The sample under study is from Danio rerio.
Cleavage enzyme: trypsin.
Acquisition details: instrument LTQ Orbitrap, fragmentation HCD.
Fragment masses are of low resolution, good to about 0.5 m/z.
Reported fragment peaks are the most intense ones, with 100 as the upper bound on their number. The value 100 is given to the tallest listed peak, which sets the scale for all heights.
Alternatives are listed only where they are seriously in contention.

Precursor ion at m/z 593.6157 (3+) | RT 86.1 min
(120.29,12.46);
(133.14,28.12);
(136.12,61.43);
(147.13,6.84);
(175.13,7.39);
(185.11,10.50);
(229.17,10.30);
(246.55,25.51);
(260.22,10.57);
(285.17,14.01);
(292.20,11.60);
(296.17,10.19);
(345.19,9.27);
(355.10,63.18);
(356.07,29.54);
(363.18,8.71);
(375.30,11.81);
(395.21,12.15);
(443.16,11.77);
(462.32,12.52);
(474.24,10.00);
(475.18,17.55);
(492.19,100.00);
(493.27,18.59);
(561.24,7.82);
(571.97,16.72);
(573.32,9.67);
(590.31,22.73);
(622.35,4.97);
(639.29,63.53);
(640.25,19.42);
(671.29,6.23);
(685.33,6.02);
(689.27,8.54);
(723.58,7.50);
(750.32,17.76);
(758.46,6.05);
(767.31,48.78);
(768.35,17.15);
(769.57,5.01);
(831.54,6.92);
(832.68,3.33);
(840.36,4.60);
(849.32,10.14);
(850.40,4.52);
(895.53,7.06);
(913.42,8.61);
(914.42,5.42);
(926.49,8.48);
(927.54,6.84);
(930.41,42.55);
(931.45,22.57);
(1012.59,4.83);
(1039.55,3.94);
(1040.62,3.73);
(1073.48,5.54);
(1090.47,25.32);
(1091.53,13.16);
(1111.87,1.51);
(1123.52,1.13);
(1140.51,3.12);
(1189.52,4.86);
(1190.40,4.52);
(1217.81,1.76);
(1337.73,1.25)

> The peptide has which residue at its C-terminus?
Residue: arginine (R).

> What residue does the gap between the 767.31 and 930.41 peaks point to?
Gap 163.10: tyrosine (Y), residue mass 163.06.

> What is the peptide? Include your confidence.
VQSGAFVC[+57.0215]YQFPGYR (very strong, 98%)

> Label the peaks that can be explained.
136.12 -> imm(Y), 175.13 -> y1, 246.55 -> y4++, 345.19 -> b7++, 355.10 -> b4-NH3, 395.21 -> y3, 443.16 -> b5, 474.24 -> y4-H2O, 475.18 -> y4-NH3, 492.19 -> y4, 493.27 -> y4 isotope, 573.32 -> b6-NH3, 590.31 -> b6, 622.35 -> y5-NH3, 639.29 -> y5, 640.25 -> y5 isotope, 671.29 -> b7-H2O, 689.27 -> b7, 750.32 -> y6-NH3, 767.31 -> y6, 768.35 -> y6 isotope, 840.36 -> y14++, 849.32 -> b8, 850.40 -> b8 isotope, 913.42 -> y7-NH3, 914.42 -> y7-NH3 isotope, 930.41 -> y7, 931.45 -> y7 isotope, 1012.59 -> b9, 1073.48 -> y8-NH3, 1090.47 -> y8, 1091.53 -> y8 isotope, 1140.51 -> b10, 1189.52 -> y9, 1190.40 -> y9 isotope